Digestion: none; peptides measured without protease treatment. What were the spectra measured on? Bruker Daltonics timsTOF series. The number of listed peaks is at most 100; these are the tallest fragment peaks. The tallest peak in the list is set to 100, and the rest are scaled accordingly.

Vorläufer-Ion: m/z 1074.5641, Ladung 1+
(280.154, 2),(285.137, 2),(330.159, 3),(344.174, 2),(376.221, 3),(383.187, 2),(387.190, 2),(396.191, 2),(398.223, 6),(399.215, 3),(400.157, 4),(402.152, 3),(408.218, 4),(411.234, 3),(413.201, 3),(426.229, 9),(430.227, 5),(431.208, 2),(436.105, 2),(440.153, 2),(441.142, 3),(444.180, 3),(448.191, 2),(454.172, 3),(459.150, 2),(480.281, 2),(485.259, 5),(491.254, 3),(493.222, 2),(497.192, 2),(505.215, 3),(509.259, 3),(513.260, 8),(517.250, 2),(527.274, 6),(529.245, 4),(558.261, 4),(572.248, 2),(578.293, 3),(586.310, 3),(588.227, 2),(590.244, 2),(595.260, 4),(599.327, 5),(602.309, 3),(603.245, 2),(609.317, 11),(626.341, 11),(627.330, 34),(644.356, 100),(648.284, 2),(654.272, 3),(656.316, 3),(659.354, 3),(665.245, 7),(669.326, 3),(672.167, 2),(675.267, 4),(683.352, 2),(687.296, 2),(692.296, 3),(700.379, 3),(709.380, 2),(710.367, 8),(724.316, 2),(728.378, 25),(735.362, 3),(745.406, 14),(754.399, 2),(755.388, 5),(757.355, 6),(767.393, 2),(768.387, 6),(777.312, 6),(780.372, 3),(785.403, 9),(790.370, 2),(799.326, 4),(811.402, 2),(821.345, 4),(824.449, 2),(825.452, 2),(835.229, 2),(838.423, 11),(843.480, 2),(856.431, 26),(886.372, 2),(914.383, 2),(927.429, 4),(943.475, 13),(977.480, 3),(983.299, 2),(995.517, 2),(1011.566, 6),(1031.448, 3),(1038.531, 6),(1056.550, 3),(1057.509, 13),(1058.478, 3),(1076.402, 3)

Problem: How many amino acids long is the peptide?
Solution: 11 residues.

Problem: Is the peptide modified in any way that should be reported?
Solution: No, none.

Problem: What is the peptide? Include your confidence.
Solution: TEVTPVTGASL (confident, 99%)

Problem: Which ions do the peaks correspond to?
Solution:
m/z 644.356: y7
m/z 745.406: y8
m/z 330.159: b3
m/z 431.208: b4
m/z 627.330: b6
m/z 728.378: b7
m/z 785.403: b8
m/z 856.431: b9
m/z 943.475: b10
m/z 430.227: y5-H2O
m/z 626.341: y7-H2O
m/z 609.317: b6-H2O
m/z 710.367: b7-H2O
m/z 767.393: b8-H2O
m/z 838.423: b9-H2O
m/z 599.327: a6
m/z 700.379: a7
m/z 1056.550: precursor-H2O
m/z 1057.509: precursor-NH3
m/z 399.215: internal-TPVT
m/z 426.229: internal-PVTGA
m/z 513.260: internal-PVTGAS

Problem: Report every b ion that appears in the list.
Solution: b3, b4, b6, b7, b8, b9 and b10.

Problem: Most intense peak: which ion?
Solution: Assignment for m/z 644.356: y7, i.e. the last 7 residues (PVTGASL), charge 1+.